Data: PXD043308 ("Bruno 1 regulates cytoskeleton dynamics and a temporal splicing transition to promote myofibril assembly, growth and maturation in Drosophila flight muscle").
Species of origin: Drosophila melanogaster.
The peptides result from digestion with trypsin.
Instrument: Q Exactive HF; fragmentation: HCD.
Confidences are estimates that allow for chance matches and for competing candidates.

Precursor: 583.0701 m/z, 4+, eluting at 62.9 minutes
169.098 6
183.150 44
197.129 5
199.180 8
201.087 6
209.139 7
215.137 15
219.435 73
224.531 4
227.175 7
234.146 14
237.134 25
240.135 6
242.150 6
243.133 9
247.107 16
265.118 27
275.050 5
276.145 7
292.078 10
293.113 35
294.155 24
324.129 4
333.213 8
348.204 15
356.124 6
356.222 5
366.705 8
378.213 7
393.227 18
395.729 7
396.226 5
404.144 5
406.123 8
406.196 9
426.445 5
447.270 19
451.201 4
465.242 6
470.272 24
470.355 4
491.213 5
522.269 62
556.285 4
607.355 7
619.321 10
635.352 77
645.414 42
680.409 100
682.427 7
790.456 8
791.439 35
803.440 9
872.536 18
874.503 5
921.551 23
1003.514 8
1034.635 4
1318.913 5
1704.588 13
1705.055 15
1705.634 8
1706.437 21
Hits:
1) GVHVEIPAAEYELLQPIHVSK (confidence 99%)
PTMs: none
Elemental formula: C107H169N27O31
Calculated mass: 2328.2478 Da
Error: +1.5 ppm
Matched intensity: 65%
Backbone bonds with an ion: 13 of 20
Measured neutral mass: 2328.251 Da
Assignments:
  169.10 PA internal
  199.18 LL-CO internal
  201.09 AE internal
  209.14 VH-CO internal
  215.14 EI-CO internal
  227.18 LL internal
  234.15 y2
  237.13 VH internal
  240.14 PAA internal
  242.15 LQ internal
  243.13 EI internal
  265.12 EY-CO internal
  276.15 b3-H2O
  293.11 EY internal
  294.16 b3
  333.21 y3
  348.20 PIH internal
  366.71 b7++
  393.23 b4
  395.73 y7-H2O++
  396.23 y7-NH3++
  406.20 YEL internal
  447.27 PIHV internal
  465.24 VHVE internal
  470.27 y4
  522.27 b5
  607.36 a6
  635.35 b6
  680.41 y6
  790.46 y7-H2O
  791.44 y7-NH3
  803.44 b8
  921.55 y8
  1003.51 b10
  1034.64 y9